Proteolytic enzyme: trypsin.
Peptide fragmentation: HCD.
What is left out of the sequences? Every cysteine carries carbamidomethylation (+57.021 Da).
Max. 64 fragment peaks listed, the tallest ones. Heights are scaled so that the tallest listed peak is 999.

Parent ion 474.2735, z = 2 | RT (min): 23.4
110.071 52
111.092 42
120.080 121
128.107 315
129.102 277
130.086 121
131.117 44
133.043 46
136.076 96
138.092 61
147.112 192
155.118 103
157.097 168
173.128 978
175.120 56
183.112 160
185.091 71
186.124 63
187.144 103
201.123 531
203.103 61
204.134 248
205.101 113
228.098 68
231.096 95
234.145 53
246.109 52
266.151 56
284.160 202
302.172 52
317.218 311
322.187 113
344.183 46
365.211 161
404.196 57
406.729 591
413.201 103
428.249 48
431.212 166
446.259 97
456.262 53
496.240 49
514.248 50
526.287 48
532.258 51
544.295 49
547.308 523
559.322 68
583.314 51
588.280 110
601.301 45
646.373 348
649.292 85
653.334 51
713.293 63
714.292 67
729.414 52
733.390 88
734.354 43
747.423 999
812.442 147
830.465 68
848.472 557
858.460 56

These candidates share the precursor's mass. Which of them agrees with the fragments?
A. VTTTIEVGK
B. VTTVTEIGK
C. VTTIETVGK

B (VTTVTEIGK). Ion types: b and y; matched: 7 for A, 10 for B and 8 for C.

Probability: 0.99
Identified fragments: 747.423 is y7 | 173.128 is a2 | 848.472 is y8 | 201.123 is b2 | 547.308 is y5 | 646.373 is y6 | 317.218 is y3 | 129.102 is y1-H2O | 204.134 is y2 | 284.160 is b3-H2O | 147.112 is y1 | 431.212 is internal TVTE | 365.211 is y7-H2O^2+ | 183.112 is b2-H2O | 130.086 is y1-NH3 | 446.259 is y4 | 231.096 is internal TE | 185.091 is internal TT-H2O | 830.465 is y8-H2O | 186.124 is y2-H2O | 203.103 is internal TT | 729.414 is y7-H2O | 302.172 is b3 | 428.249 is y4-H2O | 344.183 is internal TEI